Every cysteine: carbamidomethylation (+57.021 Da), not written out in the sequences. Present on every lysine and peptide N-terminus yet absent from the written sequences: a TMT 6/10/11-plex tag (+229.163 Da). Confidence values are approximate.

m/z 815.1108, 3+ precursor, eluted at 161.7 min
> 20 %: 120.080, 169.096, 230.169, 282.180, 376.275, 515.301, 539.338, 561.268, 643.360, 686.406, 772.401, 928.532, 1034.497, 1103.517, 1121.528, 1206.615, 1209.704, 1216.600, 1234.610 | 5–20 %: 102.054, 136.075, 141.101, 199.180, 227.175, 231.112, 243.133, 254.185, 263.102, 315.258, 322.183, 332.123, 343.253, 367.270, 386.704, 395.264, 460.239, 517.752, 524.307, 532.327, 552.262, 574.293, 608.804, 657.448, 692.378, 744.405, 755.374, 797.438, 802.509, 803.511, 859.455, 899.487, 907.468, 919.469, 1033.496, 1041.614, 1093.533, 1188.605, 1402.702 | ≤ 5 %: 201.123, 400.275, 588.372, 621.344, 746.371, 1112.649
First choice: IGDQEFDSLPALLEFYK
ID confidence: 99%
Chemical formula: C109[13C]8H177N21[15N]2O33
Error: +0.7 ppm
Cleavages seen: 15 of 16
Protein: Adapter molecule crk (CRK, A0ABI8AMH7)
Residues: 158-174
Organism: Felis catus
Order taken from the database: L13-E14
Marked peaks:
102.05 → imm. E
120.08 → imm. F
136.08 → imm. Y
141.10 → internal-PA-CO
169.10 → internal-PA
199.18 → internal-LL-CO
201.12 → internal-SL
227.18 → internal-LL
230.17 → tag ion
243.13 → internal-LE
263.10 → internal-FD
282.18 → internal-LPA
315.26 → a1+
343.25 → b1+
376.28 → y1+
395.26 → internal-LPAL
400.28 → b2+
515.30 → b3+
524.31 → internal-PALLE
539.34 → y2+
643.36 → b4+
686.41 → y3+
744.41 → a5+
755.37 → b5-NH3+
772.40 → b5+
797.44 → y4-H2O+
919.47 → b6+
928.53 → y5+
1034.50 → b7+
1041.61 → y6+
1093.53 → a8+
1103.52 → b8-H2O+
1112.65 → y7+
1121.53 → b8+
1206.62 → a9+
1209.70 → y8+
1216.60 → b9-H2O+
1234.61 → b9+
1402.70 → b11+

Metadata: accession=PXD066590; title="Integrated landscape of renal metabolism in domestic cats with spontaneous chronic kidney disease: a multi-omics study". Organism: Felis catus. The protein sample was treated with trypsin for digestion. MS instrument: Orbitrap Fusion Lumos.